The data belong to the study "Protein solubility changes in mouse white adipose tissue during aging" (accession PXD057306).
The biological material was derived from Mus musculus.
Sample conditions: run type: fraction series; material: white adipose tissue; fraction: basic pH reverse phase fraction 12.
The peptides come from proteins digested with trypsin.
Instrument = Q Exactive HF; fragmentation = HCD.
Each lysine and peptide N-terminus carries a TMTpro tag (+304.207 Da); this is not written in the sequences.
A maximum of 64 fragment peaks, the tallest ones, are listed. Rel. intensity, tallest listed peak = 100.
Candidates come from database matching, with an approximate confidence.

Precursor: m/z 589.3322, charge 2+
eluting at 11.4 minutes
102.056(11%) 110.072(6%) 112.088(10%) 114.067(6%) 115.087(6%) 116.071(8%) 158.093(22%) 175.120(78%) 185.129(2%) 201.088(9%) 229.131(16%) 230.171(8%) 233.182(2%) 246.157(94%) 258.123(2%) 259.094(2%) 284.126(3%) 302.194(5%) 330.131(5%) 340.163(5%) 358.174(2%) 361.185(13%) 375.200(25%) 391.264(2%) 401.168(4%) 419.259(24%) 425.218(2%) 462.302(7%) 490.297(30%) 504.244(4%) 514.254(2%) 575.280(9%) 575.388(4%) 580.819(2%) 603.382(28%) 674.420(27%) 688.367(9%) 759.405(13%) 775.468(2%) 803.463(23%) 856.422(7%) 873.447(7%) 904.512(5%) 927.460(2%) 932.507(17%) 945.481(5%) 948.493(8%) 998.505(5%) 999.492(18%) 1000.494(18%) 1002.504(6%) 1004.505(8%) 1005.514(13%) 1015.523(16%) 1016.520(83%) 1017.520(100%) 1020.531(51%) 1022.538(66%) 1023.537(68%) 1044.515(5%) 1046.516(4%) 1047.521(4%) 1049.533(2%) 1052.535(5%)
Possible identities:
- NALAEEAR	0.99
Modified residues: only the fixed ones; Molecular formula: C43[13C]7H85N13[15N]2O17; Monoisotopic mass: 1176.6423 Da; Explained intensity: 46%; Source protein: Uveal autoantigen with coiled-coil domains and ankyrin repeats (Uaca, Q8CGB3); Residues: 1050-1057; Organism: Mus musculus; Order not fixed by the main ion series: none
Ions assigned:
175.120 → y1
246.157 → y2
375.200 → y3
504.244 → y4
575.280 → y5
688.367 → y6
759.405 → y7
419.259 → b1
490.297 → b2
603.382 → b3
674.420 → b4
803.463 → b5
932.507 → b6
158.093 → y1-NH3
229.131 → y2-NH3
358.174 → y3-NH3
391.264 → a1
462.302 → a2
575.388 → a3
775.468 → a5
904.512 → a6
580.819 → p-NH3²⁺
185.129 → internal AL
201.088 → internal AE
259.094 → internal EE
330.131 → internal AEE
401.168 → internal AEEA
102.056 → imm. E
112.088 → imm. R-NH3